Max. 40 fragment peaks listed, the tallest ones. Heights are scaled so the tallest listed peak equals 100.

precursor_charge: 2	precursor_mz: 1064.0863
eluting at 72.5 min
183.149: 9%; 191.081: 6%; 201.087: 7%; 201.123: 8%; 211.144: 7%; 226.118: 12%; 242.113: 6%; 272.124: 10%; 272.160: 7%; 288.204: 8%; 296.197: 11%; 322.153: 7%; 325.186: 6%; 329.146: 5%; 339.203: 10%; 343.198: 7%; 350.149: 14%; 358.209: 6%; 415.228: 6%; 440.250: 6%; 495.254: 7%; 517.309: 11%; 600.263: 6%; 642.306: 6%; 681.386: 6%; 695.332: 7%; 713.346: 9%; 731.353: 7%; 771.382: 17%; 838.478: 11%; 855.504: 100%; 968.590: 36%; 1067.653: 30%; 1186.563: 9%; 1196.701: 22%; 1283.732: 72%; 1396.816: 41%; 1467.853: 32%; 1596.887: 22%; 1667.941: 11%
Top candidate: LGTSTAEALSEVLPQLTQLR (confidence 99%)
Mods: none | Calculated mass: 2126.1583 Da | Precursor mass error: -0.1 ppm | Share of listed intensity explained: 82% | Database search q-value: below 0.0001 | Precursor neutral mass: 2126.158 Da | Stretches of unproven order: L1-T3, S4-T5, P14-L16, T17-Q18, L19-R20
Peak labels:
183.149: 9% = internal-LP-CO; 191.081: 6% = unassigned; 201.087: 7% = internal-AE; 201.123: 8% = internal-LS; 211.144: 7% = internal-LP; 226.118: 12% = internal-PQ; 242.113: 6% = unassigned; 272.124: 10% = internal-AEA; 272.160: 7% = b3; 288.204: 8% = y2; 296.197: 11% = unassigned; 322.153: 7% = unassigned; 325.186: 6% = internal-QLT-H2O; 329.146: 5% = unassigned; 339.203: 10% = internal-LPQ; 343.198: 7% = internal-QLT; 350.149: 14% = unassigned; 358.209: 6% = unassigned; 415.228: 6% = unassigned; 440.250: 6% = internal-PQLT; 495.254: 7% = unassigned; 517.309: 11% = y4; 600.263: 6% = unassigned; 642.306: 6% = b7-H2O; 681.386: 6% = unassigned; 695.332: 7% = unassigned; 713.346: 9% = b8-H2O; 731.353: 7% = b8; 771.382: 17% = unassigned; 838.478: 11% = y7-NH3; 855.504: 100% = y7; 968.590: 36% = y8; 1067.653: 30% = y9; 1186.563: 9% = unassigned; 1196.701: 22% = y10; 1283.732: 72% = y11; 1396.816: 41% = y12; 1467.853: 32% = y13; 1596.887: 22% = y14; 1667.941: 11% = y15

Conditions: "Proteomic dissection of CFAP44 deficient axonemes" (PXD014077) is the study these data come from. Taxon: Leishmania mexicana MHOM/GT/2001/U1103. Sample conditions: strain: MHOM/GT/2001/U1103 Cas9 T7; material: flagellar skeletons (axonemes) of promastigotes; genotype: parental (Cas9 T7); extract: detergent- and salt-insoluble flagellar skeleton fraction. The enzyme used for digestion was trypsin. MS2 spectra: HCD, acquired on Q Exactive.